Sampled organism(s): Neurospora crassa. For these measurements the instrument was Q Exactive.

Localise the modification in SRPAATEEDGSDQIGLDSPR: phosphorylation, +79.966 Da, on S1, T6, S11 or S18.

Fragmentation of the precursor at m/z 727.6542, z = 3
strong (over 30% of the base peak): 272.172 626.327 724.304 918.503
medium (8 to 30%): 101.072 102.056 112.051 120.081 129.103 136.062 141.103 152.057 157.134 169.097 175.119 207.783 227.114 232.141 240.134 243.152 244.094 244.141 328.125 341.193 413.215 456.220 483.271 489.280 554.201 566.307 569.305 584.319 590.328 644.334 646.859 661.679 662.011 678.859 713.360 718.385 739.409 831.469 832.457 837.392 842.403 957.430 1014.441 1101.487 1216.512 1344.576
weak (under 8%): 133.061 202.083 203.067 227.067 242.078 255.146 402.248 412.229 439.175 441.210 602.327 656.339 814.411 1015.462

The peptide is SRPAATEEDGSDQIGLDS[+79.9663]PR, with the modification on S18. Putting the modification on S18 matches y6 at 724.304, y7 at 837.392 and b12 at 1216.512; putting it on S11 does not. Modification at S18 explains b7 at 713.360, y6 at 724.304 and b9 at 957.430; modification at T6 does not. Evidence: b2 at 244.141, b7 at 713.360 and y6 at 724.304. Fits S18. Does not fit S1.

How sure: secure
Fragment ions:
101.072 imm. Q
102.056 imm. E
141.103 internal PA-CO
169.097 internal PA
175.119 y1
203.067 internal SD
227.114 b2-NH3
240.134 internal PAA
244.094 internal DQ
244.141 b2
255.146 y2-NH3
272.172 y2
341.193 b3
412.229 b4
439.175 y3
456.220 y4-H3PO4
483.271 b5
554.201 y4
566.307 b6-H2O
569.305 y5-H3PO4
584.319 b6
626.327 y6-H3PO4
713.360 b7
724.304 y6
739.409 y7-H3PO4
814.411 a8
837.392 y7
842.403 b8
957.430 b9
1014.441 b10
1101.487 b11
1216.512 b12
1344.576 b13